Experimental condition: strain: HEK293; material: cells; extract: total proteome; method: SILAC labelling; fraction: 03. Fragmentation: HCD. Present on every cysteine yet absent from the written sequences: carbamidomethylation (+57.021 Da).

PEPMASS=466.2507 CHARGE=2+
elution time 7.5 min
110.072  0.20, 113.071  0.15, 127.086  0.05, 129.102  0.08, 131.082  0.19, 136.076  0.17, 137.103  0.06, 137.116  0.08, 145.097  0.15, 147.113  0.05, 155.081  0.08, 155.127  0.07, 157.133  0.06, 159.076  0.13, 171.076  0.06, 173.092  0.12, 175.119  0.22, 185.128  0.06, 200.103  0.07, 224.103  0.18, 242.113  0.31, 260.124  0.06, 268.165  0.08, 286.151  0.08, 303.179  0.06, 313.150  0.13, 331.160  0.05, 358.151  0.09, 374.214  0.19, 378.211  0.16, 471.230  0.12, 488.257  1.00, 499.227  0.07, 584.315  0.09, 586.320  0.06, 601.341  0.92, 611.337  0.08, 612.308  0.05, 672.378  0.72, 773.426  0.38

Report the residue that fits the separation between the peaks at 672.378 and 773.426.
For a gap of 101.048, the match is threonine (T), with residue mass 101.048.

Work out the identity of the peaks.
175.119: y1+; 303.179: y2+; 374.214: y3+; 488.257: y4+; 601.341: y5+; 672.378: y6+; 773.426: y7+; 159.076: b2+; 260.124: b3+; 331.160: b4+; 286.151: y2-NH3+; 471.230: y4-NH3+; 584.315: y5-NH3+; 378.211: y7-H2O++; 242.113: b3-H2O+; 313.150: b4-H2O+; 131.082: a2+; 145.097: int. TA-CO; 155.081: int. TA-H2O; 157.133: int. AI-CO; 173.092: int. TA; 185.128: int. AI; 200.103: int. AQ

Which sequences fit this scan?
ASTAINAQR
Probability correct: 99%
Other contenders: none

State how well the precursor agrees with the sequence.
The mass error is -1.6 ppm, as the calculated m/z is 466.2514.

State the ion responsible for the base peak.
m/z 488.257 represents y4+, namely the last 4 residues (NAQR), charge 1+.

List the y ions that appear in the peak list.
y1, y2, y3, y4, y5, y6 and y7.